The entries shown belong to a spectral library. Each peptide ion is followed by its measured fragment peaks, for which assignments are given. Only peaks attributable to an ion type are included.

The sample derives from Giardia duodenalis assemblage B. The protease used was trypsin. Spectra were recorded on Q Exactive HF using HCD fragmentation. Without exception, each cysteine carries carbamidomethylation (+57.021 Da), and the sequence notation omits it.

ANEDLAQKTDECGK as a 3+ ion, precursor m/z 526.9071
129.102	100	y1-H2O
130.086	41	y1-NH3
147.113	85	y1
158.092	7	a2
169.061	35	b2-NH3
186.087	46	b2
204.134	15	y2
298.104	14	b3-NH3
359.119	7	NED internal
364.166	16	y3
413.131	14	b4-NH3
475.198	8	y4-H2O
493.209	15	y4
518.745	11	y9++
575.281	11	y10++
608.235	14	y5
688.311	8	y12-H2O++
697.314	11	y12++
709.277	40	y6
837.376	36	y7
965.437	10	y8
1036.464	12	y9
Assignment confidence: 99%

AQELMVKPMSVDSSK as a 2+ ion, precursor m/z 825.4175
129.102	87	y1-H2O
130.087	21	y1-NH3
147.113	39	y1
183.076	20	b2-NH3
200.103	67	b2
234.144	15	y2
321.177	21	y3
329.145	61	b3
436.202	13	y4
442.231	36	b4
530.226	12	PMSVD internal
573.266	15	b5
622.308	11	y6
661.348	13	y12++
672.339	15	b6
816.913	17	parent-NH3++
832.384	12	y8-H2O
850.395	100	y8
978.499	42	y9
1077.567	39	y10
1208.607	33	y11
1450.739	18	y13
Assignment confidence: 99%

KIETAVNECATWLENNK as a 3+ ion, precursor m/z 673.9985
147.113	23	y1
159.092	68	immonium W
261.156	19	y2
358.172	12	y3-NH3
371.228	11	b3
375.200	35	y3
393.695	14	y6-NH3++
443.238	11	b8++
486.231	18	y4-H2O
504.241	55	y4
543.315	38	b5
600.298	12	y5-NH3
617.326	100	y5
642.383	45	b6
739.392	11	b7-NH3
756.422	16	b7
803.402	60	y6
885.459	26	b8
904.452	50	y7
958.464	11	y8-NH3
975.491	29	y8
1116.521	11	b10
1135.510	12	y9
1199.562	13	b11-H2O
1217.568	15	b11
Assignment confidence: 99%

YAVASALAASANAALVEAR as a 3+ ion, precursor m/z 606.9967
136.076	75	immonium Y
143.081	12	AA internal
143.117	10	AV-CO internal
157.133	13	AL-CO internal
158.092	16	y1-NH3
159.076	12	AS internal
171.113	12	AV internal
175.119	36	y1
185.128	15	AL internal
186.087	21	AN internal
207.113	62	a2
212.103	31	ASA-H2O internal
230.114	17	ASA internal
235.108	99	b2
246.156	57	y2
273.119	9	SAN internal
334.176	23	b3
343.198	18	ASAL internal
375.203	28	y3
405.214	10	b4
474.269	76	y4
545.267	10	b6-H2O
563.280	19	b6
572.303	9	y12++
587.350	76	y5
658.387	100	y6
676.367	18	b7
729.422	39	y7
747.401	20	b8
826.436	10	y8-NH3
843.467	77	y8
897.478	9	y9-NH3
914.508	24	y9
984.505	10	y10-NH3
1001.537	40	y10
1072.569	23	y11
1126.571	10	y12-NH3
1143.608	26	y12
Assignment confidence: 99%

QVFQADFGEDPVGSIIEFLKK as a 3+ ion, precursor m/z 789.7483
169.134	39	PV-CO internal
187.072	13	AD internal
197.128	19	PV internal
200.139	74	a2
210.124	10	b2-H2O
228.134	32	b2
254.150	10	PVG internal
275.207	17	y2
276.134	52	FQ internal
302.098	17	GED internal
315.130	10	QAD internal
334.140	10	ADF internal
358.174	16	b3-NH3
375.202	21	b3
388.292	9	y3
449.165	21	DFGE internal
462.197	14	FQAD internal
485.249	10	b4-H2O
486.236	15	b4-NH3
503.267	8	b4
517.815	8	y9++
535.359	22	y4
557.271	13	b5-NH3
574.297	8	b5
615.877	40	y11++
664.400	22	y5
671.314	17	b6-H2O
672.306	11	b6-NH3
673.390	7	y12++
689.317	9	b6
766.418	9	y14++
777.486	31	y6
818.382	9	b7-H2O
836.396	8	b7
839.959	10	y15++
890.571	15	y7
897.476	8	y16++
932.988	9	y17++
977.601	18	y8
988.508	8	y18-NH3++
1004.449	10	b9-H2O
1034.624	100	y9
1070.552	8	y19++
1119.472	41	b10-H2O
1133.696	16	y10
1137.476	10	b10
1230.745	66	y11
1345.775	16	y12
1531.843	9	y14
Assignment confidence: 99%